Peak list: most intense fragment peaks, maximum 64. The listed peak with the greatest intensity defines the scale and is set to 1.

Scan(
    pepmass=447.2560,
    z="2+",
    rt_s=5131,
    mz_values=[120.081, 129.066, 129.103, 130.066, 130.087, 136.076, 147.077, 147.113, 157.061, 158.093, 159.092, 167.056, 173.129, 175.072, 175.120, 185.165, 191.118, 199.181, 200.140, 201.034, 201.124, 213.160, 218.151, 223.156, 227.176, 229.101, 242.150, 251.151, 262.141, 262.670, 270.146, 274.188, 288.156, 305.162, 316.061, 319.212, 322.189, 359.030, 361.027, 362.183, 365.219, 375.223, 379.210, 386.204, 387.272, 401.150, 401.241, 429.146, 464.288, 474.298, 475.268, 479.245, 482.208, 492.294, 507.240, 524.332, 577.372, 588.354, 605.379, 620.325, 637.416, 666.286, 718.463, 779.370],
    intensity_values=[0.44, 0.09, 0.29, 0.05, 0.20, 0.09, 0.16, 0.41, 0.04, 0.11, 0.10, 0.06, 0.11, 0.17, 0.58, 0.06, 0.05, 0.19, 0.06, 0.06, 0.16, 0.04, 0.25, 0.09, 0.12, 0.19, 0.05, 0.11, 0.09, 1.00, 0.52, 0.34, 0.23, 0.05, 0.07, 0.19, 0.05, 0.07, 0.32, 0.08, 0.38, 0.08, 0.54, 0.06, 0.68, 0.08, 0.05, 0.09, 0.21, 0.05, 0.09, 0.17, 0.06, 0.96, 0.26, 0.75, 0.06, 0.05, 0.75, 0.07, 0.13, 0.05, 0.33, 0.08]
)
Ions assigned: 175.120 y1 | 274.188 y2 | 387.272 y3 | 524.332 y4 | 262.670 y4++ | 637.416 y5 | 319.212 y5++ | 507.240 b4 | 620.325 b5 | 158.093 y1-NH3 | 229.101 a2 | 479.245 a4
Peptide: C(+39.99)LLHIVR, probability 0.75; else other, probability 0.25
Observed mass: 892.497 Da

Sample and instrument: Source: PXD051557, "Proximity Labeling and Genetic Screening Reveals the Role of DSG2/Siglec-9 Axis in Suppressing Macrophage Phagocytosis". The sample derives from Homo sapiens. Conditions of this sample: strain: A375 melanoma cell line; material: cells; extract: streptavidin enrichment of biotinylated proteins. Proteins were cut into peptides with trypsin. Mass spectrometer Q Exactive, fragmentation HCD.